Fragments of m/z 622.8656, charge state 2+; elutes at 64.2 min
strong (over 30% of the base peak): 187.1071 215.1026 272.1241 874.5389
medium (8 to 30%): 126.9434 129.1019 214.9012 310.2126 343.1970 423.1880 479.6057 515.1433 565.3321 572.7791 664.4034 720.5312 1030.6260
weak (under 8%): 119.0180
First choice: DVGVPLVAFSLK
Assignment confidence: 90%
Mods: none
Molecular formula: C59H97N13O16
Bond coverage: 5 of 11
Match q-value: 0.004
Residues whose order the peaks leave open: D1-V2, P5-L6, A8-K12
Annotation: {"129.1019": "y1-H2O", "187.1071": "a2", "215.1026": "b2", "272.1241": "b3", "310.2126": "internal-VPL", "565.3321": "y5", "664.4034": "y6", "874.5389": "y8", "1030.6260": "y10"}

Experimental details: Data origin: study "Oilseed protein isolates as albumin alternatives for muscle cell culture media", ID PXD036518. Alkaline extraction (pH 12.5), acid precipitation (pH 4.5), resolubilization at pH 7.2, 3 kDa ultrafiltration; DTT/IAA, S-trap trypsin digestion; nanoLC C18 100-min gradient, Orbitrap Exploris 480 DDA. The sample: organism: Brassica napus; material: rapeseed protein isolate; extract: alkaline extraction, acid precipitation, soluble at pH 7.2, ultrafiltration 3 kDa. Proteins were proteolysed with trypsin. Setup: Orbitrap Exploris 480, HCD.